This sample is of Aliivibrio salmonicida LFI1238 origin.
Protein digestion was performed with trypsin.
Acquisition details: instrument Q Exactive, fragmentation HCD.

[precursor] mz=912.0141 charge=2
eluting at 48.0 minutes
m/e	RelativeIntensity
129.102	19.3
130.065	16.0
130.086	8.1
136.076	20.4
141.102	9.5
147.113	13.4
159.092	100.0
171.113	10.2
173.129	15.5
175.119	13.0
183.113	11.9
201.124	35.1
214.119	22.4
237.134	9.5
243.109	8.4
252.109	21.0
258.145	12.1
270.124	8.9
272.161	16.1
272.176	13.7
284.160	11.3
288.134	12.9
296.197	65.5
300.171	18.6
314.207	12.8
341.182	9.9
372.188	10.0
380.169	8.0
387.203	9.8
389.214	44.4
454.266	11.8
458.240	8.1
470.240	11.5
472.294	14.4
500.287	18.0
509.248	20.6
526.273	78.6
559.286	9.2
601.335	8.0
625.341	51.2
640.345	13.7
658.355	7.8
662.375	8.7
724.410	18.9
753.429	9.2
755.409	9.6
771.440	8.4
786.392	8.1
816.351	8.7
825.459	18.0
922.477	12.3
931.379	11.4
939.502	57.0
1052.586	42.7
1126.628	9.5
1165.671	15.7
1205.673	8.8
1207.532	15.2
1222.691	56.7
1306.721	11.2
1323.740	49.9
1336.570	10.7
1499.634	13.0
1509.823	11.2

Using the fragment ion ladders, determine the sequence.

With a charge of 2+, the precursor at m/z 912.0141 amounts to 1822.014 Da as a neutral molecule.

y ions, from the C-terminus, starting at water plus a proton (19.018):
y1 147.113: +128.095 = K
y3 389.214: +242.101 = a gap consistent with N + Q
y4 526.273: +137.059 = H
y5 625.341: +99.068 = V
y6 724.410: +99.069 = V
y7 825.459: +101.049 = T
y8 939.502: +114.043 = N
y9 1052.586: +113.084 = L/I
y10 1165.671: +113.085 = L/I
y11 1222.691: +57.020 = G
y12 1323.740: +101.049 = T
y13 1509.823: +186.083 = W
From: last y ion; to: whole peptide (MH+); difference: 313.20 = an unresolved gap

The b-ion series, read from the N-terminus, with a start of 1.007 (one proton):
b2 201.124: +200.117 = a gap consistent with L/I + S, or T + V
b3 314.207: +113.083 = L/I
b4 500.287: +186.080 = W
b5 601.335: +101.048 = T
b6 658.355: +57.020 = G
b7 771.440: +113.085 = L/I

Combined: [200.117 Da]LWTGLLNTVVH[242.101 Da]K. These steps give only the mass of each gap. L = Leu or Ile.

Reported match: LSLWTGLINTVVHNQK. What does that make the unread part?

Gap 200.117 -> LS (200.116)
Gap 242.101 -> NQ (242.102)
Its calculated mass is 1822.010 Da, and the precursor gives 1822.014.

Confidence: 0.99
Annotation:
- 159.092: immonium W
- 526.273: y4
- 296.197: b3-H2O
- 939.502: y8
- 1222.691: y11
- 625.341: y5
- 1323.740: y12
- 389.214: y3
- 1052.586: y9
- 201.124: b2
- 252.109: int(HN)
- 509.248: y4-NH3
- 129.102: y1-H2O
- 724.410: y6
- 300.171: int(LW)
- 500.287: b4
- 825.459: y7
- 272.161: int(TGL)
- 1165.671: y10
- 173.129: a2
- 472.294: a4
- 640.345: b6-H2O
- 272.176: int(LW-CO)
- 147.113: y1
- 288.134: int(WT)
- 314.207: b3
- 922.477: y8-NH3
- 258.145: y2-NH3
- 183.113: b2-H2O
- 1306.721: y12-NH3
- 1509.823: y13
- 171.113: int(GL)
- 372.188: y3-NH3
- 387.203: int(SLW)
- 755.409: y13 2+
- 237.134: int(VH)
- 753.429: b7-H2O
- 270.124: int(WT-H2O)
- 1205.673: y11-NH3
- 662.375: y12 2+
- 771.440: b7
- 243.109: int(NQ)
- 130.086: y1-NH3
- 458.240: int(LWTG)
- 601.335: b5
- 380.169: int(HNQ)
- 658.355: b6